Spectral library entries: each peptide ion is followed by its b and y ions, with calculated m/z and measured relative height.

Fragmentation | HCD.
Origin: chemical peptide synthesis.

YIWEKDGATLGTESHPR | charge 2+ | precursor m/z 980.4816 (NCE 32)
1) [175.119,17] (y1)
2) [272.172,49] (y2)
3) [277.155,27] (b2)
4) [409.231,8] (y3)
5) [463.234,21] (b3)
6) [496.263,30] (y4)
7) [592.277,41] (b4)
8) [625.305,8] (y5)
9) [684.847,38] (y13 2+)
10) [726.353,8] (y6)
11) [749.368,22] (y14 2+)
12) [783.374,56] (y7)
13) [835.398,21] (b6)
14) [842.408,65] (y15 2+)
15) [896.458,36] (y8)
16) [963.457,16] (b8)
17) [997.506,48] (y9)
18) [1068.543,16] (y10)
19) [1125.565,100] (y11)
20) [1240.592,92] (y12)
21) [1368.687,43] (y13)
22) [1497.729,24] (y14)
23) [1683.808,17] (y15)

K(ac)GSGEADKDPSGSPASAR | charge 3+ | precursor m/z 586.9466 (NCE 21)
1) [228.134,30] (b2)
2) [251.143,33] (y5 2+)
3) [294.659,5] (y6 2+)
4) [315.166,16] (b3)
5) [333.188,2] (y3)
6) [372.188,3] (b4)
7) [404.225,2] (y4)
8) [408.198,1] (b8 2+)
9) [415.212,91] (y9 2+)
10) [465.712,64] (b9 2+)
11) [472.725,16] (y10 2+)
12) [501.278,74] (y5)
13) [514.238,18] (b10 2+)
14) [536.773,13] (y11 2+)
15) [557.754,40] (b11 2+)
16) [572.267,9] (b6)
17) [586.265,28] (b12 2+)
18) [588.310,12] (y6)
19) [594.286,11] (y12 2+)
20) [629.781,100] (b13 2+)
21) [645.331,37] (y7)
22) [687.294,13] (b7)
23) [694.326,8] (y14 2+)
24) [713.826,2] (b15 2+)
25) [722.837,34] (y15 2+)
26) [732.363,15] (y8)
27) [757.342,9] (b16 2+)
28) [766.353,51] (y16 2+)
29) [794.864,25] (y17 2+)
30) [815.389,8] (b8)
31) [829.416,38] (y9)
32) [930.416,41] (b9)
33) [944.443,7] (y10)
34) [1258.555,7] (b13)

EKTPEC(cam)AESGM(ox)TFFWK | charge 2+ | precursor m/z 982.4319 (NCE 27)
1) [147.113,20] (y1)
2) [258.145,48] (b2)
3) [333.192,49] (y2)
4) [359.193,99] (b3)
5) [480.261,31] (y3)
6) [585.288,5] (b5)
7) [627.329,11] (y4)
8) [669.271,7] (b12 2+)
9) [728.377,12] (y5)
10) [742.805,4] (b13 2+)
11) [745.319,4] (b6)
12) [803.339,100] (y13 2+)
13) [816.356,11] (b7)
14) [853.863,52] (y14 2+)
15) [909.379,12] (b15 2+)
16) [917.911,7] (y15 2+)
17) [932.433,16] (y7)
18) [945.398,11] (b8)
19) [1019.466,31] (y8)
20) [1148.508,17] (y9)
21) [1219.545,19] (y10)
22) [1379.576,20] (y11)
23) [1484.603,7] (b13)
24) [1605.671,80] (y13)
25) [1631.672,11] (b14)
26) [1706.719,19] (y14)

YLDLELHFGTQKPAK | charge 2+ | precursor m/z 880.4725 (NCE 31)
1) [147.113,13] (y1)
2) [218.150,10] (y2)
3) [277.155,15] (b2)
4) [315.203,100] (y3)
5) [392.182,50] (b3)
6) [443.298,13] (y4)
7) [505.266,8] (b4)
8) [507.280,9] (y9 2+)
9) [563.822,7] (y10 2+)
10) [571.356,4] (y5)
11) [628.343,5] (y11 2+)
12) [634.308,20] (b5)
13) [672.404,3] (y6)
14) [684.885,18] (y12 2+)
15) [729.425,31] (y7)
16) [742.399,21] (y13 2+)
17) [747.392,9] (b6)
18) [771.901,3] (b13 2+)
19) [798.941,7] (y14 2+)
20) [807.420,5] (b14 2+)
21) [876.494,37] (y8)
22) [884.451,24] (b7)
23) [1013.553,46] (y9)
24) [1031.520,14] (b8)
25) [1088.541,4] (b9)
26) [1126.637,22] (y10)
27) [1189.589,4] (b10)
28) [1255.679,13] (y11)
29) [1317.647,6] (b11)
30) [1368.763,4] (y12)
31) [1445.742,21] (b12)
32) [1483.790,8] (y13)

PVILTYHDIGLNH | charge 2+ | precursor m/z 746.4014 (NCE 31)
1) [156.077,100] (y1)
2) [197.128,51] (b2)
3) [270.120,12] (y2)
4) [310.213,37] (b3)
5) [383.204,2] (y3)
6) [403.201,4] (y7 2+)
7) [423.297,6] (b4)
8) [440.225,10] (y4)
9) [484.733,3] (y8 2+)
10) [524.344,5] (b5)
11) [535.257,5] (y9 2+)
12) [553.309,7] (y5)
13) [591.799,6] (y10 2+)
14) [648.341,13] (y11 2+)
15) [668.336,9] (y6)
16) [697.875,4] (y12 2+)
17) [805.395,14] (y7)
18) [939.493,10] (b8)
19) [968.458,11] (y8)
20) [1069.506,16] (y9)
21) [1109.599,4] (b10)
22) [1182.590,11] (y10)
23) [1222.683,3] (b11)
24) [1295.674,6] (y11)
25) [1336.726,7] (b12)

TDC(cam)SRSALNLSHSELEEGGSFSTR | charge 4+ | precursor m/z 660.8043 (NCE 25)
1) [175.119,9] (y1)
2) [217.082,12] (b2)
3) [255.637,13] (y4 2+)
4) [276.167,9] (y2)
5) [299.153,8] (y5 2+)
6) [327.664,4] (y6 2+)
7) [356.175,6] (y7 2+)
8) [363.199,51] (y3)
9) [446.203,8] (b8 2+)
10) [503.225,6] (b9 2+)
11) [510.267,45] (y4)
12) [520.235,10] (b14 3+)
13) [557.930,8] (b15 3+)
14) [559.767,4] (b10 2+)
15) [597.299,29] (y5)
16) [600.944,21] (b16 3+)
17) [643.958,13] (b17 3+)
18) [654.321,67] (y6)
19) [662.966,9] (b18 3+)
20) [671.812,7] (b12 2+)
21) [711.342,67] (y7)
22) [726.358,5] (y20 3+)
23) [755.368,9] (y21 3+)
24) [779.849,44] (b14 2+)
25) [808.712,17] (y22 3+)
26) [818.384,8] (y15 2+)
27) [836.391,72] (b15 2+)
28) [840.385,23] (y8)
29) [847.054,6] (y23 3+)
30) [900.913,100] (b16 2+)
31) [965.434,35] (b17 2+)
32) [969.427,5] (y9)
33) [993.945,13] (b18 2+)
34) [1022.455,20] (b19 2+)
35) [1065.971,5] (b20 2+)